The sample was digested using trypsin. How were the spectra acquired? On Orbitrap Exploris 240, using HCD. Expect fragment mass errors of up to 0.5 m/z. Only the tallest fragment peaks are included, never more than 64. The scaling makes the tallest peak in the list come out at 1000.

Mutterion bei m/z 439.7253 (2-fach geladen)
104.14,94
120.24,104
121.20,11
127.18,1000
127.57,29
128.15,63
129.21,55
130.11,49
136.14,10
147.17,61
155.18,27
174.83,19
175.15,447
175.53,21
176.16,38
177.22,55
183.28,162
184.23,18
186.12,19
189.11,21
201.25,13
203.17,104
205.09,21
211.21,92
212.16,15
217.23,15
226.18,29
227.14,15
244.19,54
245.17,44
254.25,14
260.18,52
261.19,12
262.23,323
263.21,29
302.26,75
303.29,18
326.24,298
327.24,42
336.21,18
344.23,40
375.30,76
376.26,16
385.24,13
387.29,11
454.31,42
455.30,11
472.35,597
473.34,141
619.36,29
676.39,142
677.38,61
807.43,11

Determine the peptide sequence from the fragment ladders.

Neutral precursor mass: 877.436 Da, from m/z 439.7253 at charge 2+.

Start at 19.018 (water plus a proton) and follow the y series from the C-terminus:
y1 147.17: +128.15 = K/Q
y2 262.23: +115.06 = D
y3 375.30: +113.07 = L/I
y4 472.35: +97.05 = P
y5 619.36: +147.01 = F
y6 676.39: +57.03 = G
MH+ - last y ion: 202.05 = tentatively A + M, or C + V, or D + S, or T + T, order unknown

Series: b; read from: N-terminus; start: a proton (1.007):
b2 203.17: +202.16 = tentatively A + M, or C + V, or D + S, or T + T, order unknown
b3 260.18: +57.01 = G

What the steps support is <gap 202.16>GFPLD(K/Q); they leave the rest open. Read L as L or I.

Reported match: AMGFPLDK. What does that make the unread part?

AM accounts for the 202.16 gap (calc. 202.078).
Whole peptide: calculated 877.437 Da, measured 877.436.

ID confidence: confident
Marked peaks: 104.14 [immonium M] | 120.24 [immonium F] | 147.17 [y1] | 175.15 [a2] | 203.17 [b2] | 244.19 [y2-H2O] | 260.18 [b3] | 262.23 [y2] | 375.30 [y3] | 376.26 [y3+i] | 454.31 [y4-H2O] | 472.35 [y4] | 473.34 [y4+i] | 619.36 [y5] | 676.39 [y6] | 677.38 [y6+i]